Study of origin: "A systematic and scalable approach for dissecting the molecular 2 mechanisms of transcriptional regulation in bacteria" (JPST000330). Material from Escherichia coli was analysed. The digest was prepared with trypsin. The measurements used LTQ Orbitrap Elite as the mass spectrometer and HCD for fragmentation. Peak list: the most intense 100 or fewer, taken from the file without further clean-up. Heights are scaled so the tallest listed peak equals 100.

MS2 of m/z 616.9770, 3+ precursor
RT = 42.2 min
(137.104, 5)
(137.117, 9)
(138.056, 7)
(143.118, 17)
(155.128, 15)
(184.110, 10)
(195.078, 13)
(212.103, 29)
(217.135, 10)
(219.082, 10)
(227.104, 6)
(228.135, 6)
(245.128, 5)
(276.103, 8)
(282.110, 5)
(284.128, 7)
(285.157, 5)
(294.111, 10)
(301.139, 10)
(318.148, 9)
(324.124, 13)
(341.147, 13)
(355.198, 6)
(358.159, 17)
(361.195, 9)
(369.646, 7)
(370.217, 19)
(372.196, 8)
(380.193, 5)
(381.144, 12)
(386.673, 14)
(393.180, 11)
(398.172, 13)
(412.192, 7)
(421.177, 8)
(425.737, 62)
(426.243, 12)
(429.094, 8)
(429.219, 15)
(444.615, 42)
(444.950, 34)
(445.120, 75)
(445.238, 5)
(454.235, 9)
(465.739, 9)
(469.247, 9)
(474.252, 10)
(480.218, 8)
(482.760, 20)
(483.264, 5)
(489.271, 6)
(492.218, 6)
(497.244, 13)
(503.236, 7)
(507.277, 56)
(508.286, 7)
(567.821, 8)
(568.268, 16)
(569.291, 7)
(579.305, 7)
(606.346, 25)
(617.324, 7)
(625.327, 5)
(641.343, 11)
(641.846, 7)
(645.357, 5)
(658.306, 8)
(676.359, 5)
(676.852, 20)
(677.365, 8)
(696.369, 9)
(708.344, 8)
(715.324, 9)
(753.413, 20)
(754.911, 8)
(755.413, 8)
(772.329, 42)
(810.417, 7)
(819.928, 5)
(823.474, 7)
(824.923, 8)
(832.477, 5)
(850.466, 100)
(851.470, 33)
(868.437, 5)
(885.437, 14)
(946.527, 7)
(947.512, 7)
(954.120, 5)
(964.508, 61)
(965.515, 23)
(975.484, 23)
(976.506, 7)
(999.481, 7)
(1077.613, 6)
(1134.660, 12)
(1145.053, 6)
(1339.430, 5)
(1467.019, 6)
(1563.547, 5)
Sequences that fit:
  NPEGVAM[Oxidation]GINPFVHGSAK[Label:13C(6)15N(2)]	firm, 98%
PTMs: oxidation on M7 and a heavy SILAC label on K18 | Molecular formula: C74[13C]6H125N21[15N]2O25S | Error: +0.7 ppm | Share of listed intensity explained: 54% | Bonds covered: 14 of 17 | Organism: Escherichia coli | Neutral mass: 1847.909 Da
Explained peaks:
850.466	y8
425.737	y8^2
964.508	y9
507.277	y5
772.329	b8
851.470	y8 M+1
212.103	b2
606.346	y6
965.515	y9 M+1
676.852	y13^2
482.760	y9^2
753.413	y7
370.217	y4
568.268	b6
155.128	y1
195.078	b2-NH3
341.147	b3
497.244	b5
398.172	b4
324.124	b3-NH3
381.144	b4-NH3
184.110	a2
219.082	int. AM[Oxidation]
217.135	int. PF-CO
474.252	y9-NH3^2
318.148	int. VAM[Oxidation]
137.117	y1-H2O
276.103	int. AM[Oxidation]G
567.821	y11^2
480.218	b5-NH3
810.417	y16-H2O^2
1077.613	y10
227.104	int. PE
228.135	int. IN
489.271	y5-H2O
285.157	int. GIN
483.264	y9^2 M+1
245.128	int. PF